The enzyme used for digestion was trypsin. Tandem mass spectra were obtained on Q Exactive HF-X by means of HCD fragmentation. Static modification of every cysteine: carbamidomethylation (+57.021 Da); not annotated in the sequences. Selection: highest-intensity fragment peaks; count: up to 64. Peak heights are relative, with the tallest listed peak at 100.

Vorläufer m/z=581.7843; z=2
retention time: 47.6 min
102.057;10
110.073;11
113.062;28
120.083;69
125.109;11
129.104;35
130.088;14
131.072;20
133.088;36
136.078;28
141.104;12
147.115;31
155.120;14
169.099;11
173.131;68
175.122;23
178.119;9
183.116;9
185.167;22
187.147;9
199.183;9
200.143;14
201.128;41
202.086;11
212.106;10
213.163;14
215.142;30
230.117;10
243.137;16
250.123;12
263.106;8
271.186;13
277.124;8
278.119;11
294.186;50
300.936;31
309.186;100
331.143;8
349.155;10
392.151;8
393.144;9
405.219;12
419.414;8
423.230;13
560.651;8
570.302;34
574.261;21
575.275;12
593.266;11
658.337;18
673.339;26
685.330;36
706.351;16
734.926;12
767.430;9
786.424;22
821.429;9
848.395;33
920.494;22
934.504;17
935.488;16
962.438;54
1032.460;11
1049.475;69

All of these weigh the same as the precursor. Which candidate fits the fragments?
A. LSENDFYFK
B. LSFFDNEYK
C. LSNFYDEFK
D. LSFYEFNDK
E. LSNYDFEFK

E: LSNYDFEFK.

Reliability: 99%
Annotated peaks: y1 at 147.115, y2 at 294.186, y3 at 423.230, y4 at 570.302, y5 at 685.330, y6 at 848.395, y7 at 962.438, y8 at 1049.475, b2 at 201.128, b5 at 593.266, y1-H2O at 129.104, y1-NH3 at 130.088, y3-H2O at 405.219, b2-H2O at 183.116, a2 at 173.131, int DFE at 392.151, int NYD at 393.144, E immonium at 102.057, F immonium at 120.083, Y immonium at 136.078